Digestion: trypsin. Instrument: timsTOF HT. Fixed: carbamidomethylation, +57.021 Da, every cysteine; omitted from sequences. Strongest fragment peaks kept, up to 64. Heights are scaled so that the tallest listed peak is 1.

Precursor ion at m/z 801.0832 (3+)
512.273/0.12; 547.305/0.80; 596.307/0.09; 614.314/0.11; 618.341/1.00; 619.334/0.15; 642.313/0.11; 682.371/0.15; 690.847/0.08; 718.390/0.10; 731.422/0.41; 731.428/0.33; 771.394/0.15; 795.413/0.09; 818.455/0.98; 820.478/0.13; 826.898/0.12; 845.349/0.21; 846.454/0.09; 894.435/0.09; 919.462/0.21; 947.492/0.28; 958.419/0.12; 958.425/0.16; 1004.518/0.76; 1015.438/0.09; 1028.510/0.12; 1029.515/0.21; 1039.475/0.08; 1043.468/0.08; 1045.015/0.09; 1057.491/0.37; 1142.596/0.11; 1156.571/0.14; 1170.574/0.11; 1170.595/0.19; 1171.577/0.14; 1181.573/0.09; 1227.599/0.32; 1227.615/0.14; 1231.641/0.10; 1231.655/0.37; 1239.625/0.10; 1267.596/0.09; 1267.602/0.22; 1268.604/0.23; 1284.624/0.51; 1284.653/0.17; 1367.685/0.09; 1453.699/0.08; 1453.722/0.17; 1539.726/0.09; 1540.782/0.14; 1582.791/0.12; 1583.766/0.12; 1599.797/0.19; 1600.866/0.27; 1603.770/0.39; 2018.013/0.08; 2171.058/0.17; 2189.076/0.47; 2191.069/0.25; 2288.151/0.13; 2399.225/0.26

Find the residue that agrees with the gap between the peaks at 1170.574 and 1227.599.
Subtraction gives 57.025, which matches the residue mass of glycine (G) (57.021).

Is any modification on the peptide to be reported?
Negative.

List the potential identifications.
{"IVTAEEHNYLGGLGESIAGMLAR": "confident"}

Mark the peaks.
  547.31 y(5)
  618.34 y(6)
  731.42 y(7)
  818.46 y(8)
  947.49 y(9)
  1004.52 y(10)
  1231.64 y(13)
  2189.08 y(21)
  2288.15 y(22)
  894.44 b(8)
  1057.49 b(9)
  1170.57 b(10)
  1227.60 b(11)
  614.31 b(11)^2+
  1284.62 b(12)
  1583.77 b(15)
  2171.06 y(21)-H2O
  1039.48 b(9)-H2O
  1267.60 b(12)-NH3
  690.85 b(13)-NH3^2+
  826.90 b(16)-H2O^2+
  919.46 b(18)-NH3^2+
  795.41 precursor-NH3^3+
  1171.58 b(10) 13C

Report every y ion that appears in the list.
y5, y6, y7, y8, y9, y10, y13, y21 and y22.